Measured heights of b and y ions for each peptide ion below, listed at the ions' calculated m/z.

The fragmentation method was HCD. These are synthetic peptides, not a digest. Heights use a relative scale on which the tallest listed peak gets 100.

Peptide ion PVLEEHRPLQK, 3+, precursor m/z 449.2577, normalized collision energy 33
147.113 <48> y1
197.128 <43> b2
389.738 <20> y6++
454.259 <12> y7++
518.780 <17> y8++
575.322 <100> y9++
624.857 <46> y10++
907.511 <12> y7

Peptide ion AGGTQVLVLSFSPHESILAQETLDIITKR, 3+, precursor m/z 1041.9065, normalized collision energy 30
175.119 <21> y1
287.135 <14> b4
415.194 <15> b5
514.262 <25> b6
627.346 <29> b7
630.430 <17> y5
726.414 <21> b8
839.499 <10> b9
934.018 <10> y16++
982.544 <50> y17++
1026.060 <42> y18++
1099.594 <39> y19++
1143.110 <85> y20++
1199.652 <100> y21++
1216.690 <13> y10
1249.187 <58> y22++
1287.727 <20> y11
1305.729 <80> y23++
1355.263 <23> y24++
1400.811 <15> y12

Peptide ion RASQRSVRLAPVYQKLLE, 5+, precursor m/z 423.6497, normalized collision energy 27
148.060 <16> y1
222.122 <1> b4++
261.145 <3> y2
300.172 <1> b5++
314.518 <2> b8+++
352.212 <3> b9+++
374.229 <1> y3
375.892 <58> b10+++
397.226 <2> y6++
408.242 <12> b11+++
441.265 <100> b12+++
495.287 <1> y8++
495.620 <22> b13+++
502.324 <11> y4
538.306 <17> b14+++
581.004 <14> b15+++
618.699 <6> b16+++
630.382 <8> y5
661.394 <3> b12++
742.926 <1> b13++
793.445 <3> y6
806.955 <1> b14++

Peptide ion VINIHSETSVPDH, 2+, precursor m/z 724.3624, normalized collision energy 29
156.077 <100> y1
213.160 <8> b2
271.104 <23> y2
327.203 <34> b3
368.156 <93> y3
440.287 <6> b4
467.225 <7> y4
504.723 <16> y9++
577.346 <13> b5
618.286 <18> y11++
664.378 <6> b6
674.828 <8> y12++
784.347 <5> y7
871.379 <23> y8
894.468 <7> b8
981.500 <5> b9
1008.438 <21> y9
1080.568 <14> b10
1292.648 <10> b12

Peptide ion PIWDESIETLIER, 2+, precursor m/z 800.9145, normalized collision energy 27
175.119 <7> y1
211.144 <71> b2
304.162 <10> y2
397.223 <21> b3
417.246 <14> y3
512.250 <28> b4
530.330 <10> y4
631.377 <23> y5
641.293 <21> b5
695.846 <18> y11++
728.325 <12> b6
752.388 <4> y12++
760.420 <43> y6
841.409 <3> b7
873.504 <23> y7
960.536 <51> y8
970.452 <6> b8
1089.579 <33> y9
1184.583 <2> b10
1204.606 <53> y10
1297.667 <1> b11
1390.685 <100> y11
1503.769 <6> y12

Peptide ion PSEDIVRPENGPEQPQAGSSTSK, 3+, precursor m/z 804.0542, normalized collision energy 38
147.113 <16> y1
185.092 <38> b2
234.145 <36> y2
314.135 <11> b3
335.193 <22> y3
422.225 <26> y4
429.162 <52> b4
431.717 <13> y9++
509.257 <20> y5
512.259 <3> b9++
542.246 <14> b5
560.267 <3> y11++
566.278 <50> y6
569.280 <3> b10++
597.791 <8> b11++
637.305 <60> y13++
637.315 <60> y7
710.839 <6> b13++
765.374 <15> y8
774.868 <3> b14++
797.415 <25> b7
862.427 <100> y9
885.424 <6> y17++
934.958 <6> y18++
990.485 <5> y10
991.500 <5> y19++
1023.511 <8> b9
1113.535 <4> y21++
1119.528 <3> y11
1137.553 <13> b10
1157.051 <7> y22++
1194.575 <19> b11
1387.645 <4> y14
1420.670 <19> b13
1548.729 <8> b14

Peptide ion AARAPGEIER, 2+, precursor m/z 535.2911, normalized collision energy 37
143.081 <11> b2
175.119 <100> y1
299.183 <18> b3
304.162 <6> y2
327.172 <4> b7++
350.685 <11> y6++
370.220 <7> b4
417.246 <11> y3
464.254 <6> y8++
524.294 <5> b6
603.310 <8> y5
653.337 <54> b7
700.362 <58> y6
766.421 <15> b8
771.400 <34> y7
895.463 <21> b9

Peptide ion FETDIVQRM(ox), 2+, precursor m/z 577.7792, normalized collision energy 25
166.053 <6> y1
277.118 <60> b2
322.154 <14> y2
331.686 <1> y5++
378.166 <10> b3
439.724 <10> y7++
450.213 <30> y3
493.193 <16> b4
504.245 <2> y8++
549.281 <54> y4
606.277 <10> b5
662.365 <21> y5
705.345 <4> b6
777.392 <29> y6
833.404 <1> b7
878.440 <100> y7
989.505 <8> b8
1007.483 <9> y8